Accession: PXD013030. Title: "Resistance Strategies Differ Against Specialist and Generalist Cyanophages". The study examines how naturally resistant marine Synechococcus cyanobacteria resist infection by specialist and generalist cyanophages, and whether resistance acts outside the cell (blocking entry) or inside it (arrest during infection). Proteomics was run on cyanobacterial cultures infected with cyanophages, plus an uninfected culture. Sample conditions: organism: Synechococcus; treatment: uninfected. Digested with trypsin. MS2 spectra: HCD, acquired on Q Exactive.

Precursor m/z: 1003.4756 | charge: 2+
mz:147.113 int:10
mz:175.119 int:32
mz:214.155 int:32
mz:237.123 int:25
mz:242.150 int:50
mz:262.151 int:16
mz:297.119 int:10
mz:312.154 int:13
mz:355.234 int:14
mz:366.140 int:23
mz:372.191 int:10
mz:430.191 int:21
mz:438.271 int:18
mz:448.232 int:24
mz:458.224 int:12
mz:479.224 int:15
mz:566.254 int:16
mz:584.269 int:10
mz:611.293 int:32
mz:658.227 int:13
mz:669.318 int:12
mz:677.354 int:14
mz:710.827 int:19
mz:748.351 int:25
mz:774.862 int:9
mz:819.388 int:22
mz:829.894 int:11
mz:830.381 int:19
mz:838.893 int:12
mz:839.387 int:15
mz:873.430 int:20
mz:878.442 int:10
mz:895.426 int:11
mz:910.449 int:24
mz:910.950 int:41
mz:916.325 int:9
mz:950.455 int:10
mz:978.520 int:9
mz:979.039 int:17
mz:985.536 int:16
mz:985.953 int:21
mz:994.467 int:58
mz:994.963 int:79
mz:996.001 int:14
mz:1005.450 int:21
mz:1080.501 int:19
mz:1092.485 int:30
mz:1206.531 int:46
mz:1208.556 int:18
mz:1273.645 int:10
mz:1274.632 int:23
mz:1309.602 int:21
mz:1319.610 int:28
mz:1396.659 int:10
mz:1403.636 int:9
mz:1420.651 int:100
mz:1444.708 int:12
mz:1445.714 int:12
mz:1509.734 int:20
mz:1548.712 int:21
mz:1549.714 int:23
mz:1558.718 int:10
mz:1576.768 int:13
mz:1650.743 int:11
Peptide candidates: {"ESIQQTLNSGEAHYWSR": "confident"}
Matched intensity: 59% | Neutral mass: 2004.937 Da
Assigned peaks:
175.119 y1
214.155 internal IQ-CO
242.150 internal IQ
262.151 y2
312.154 b3-H2O
448.232 y3
458.224 b4
611.293 y4
669.318 b6-H2O
710.827 y12++
748.351 y5
774.862 y13++
819.388 y6
829.894 y14-H2O++
830.381 y14-NH3++
838.893 y14++
839.387 y14++ M+1
895.426 y15++
994.467 prec-H2O++
994.963 prec-NH3++
1005.450 y8
1092.485 y9
1206.531 y10
1319.610 y11
1403.636 y12-NH3
1420.651 y12
1548.712 y13
1549.714 y13 M+1
1558.718 b14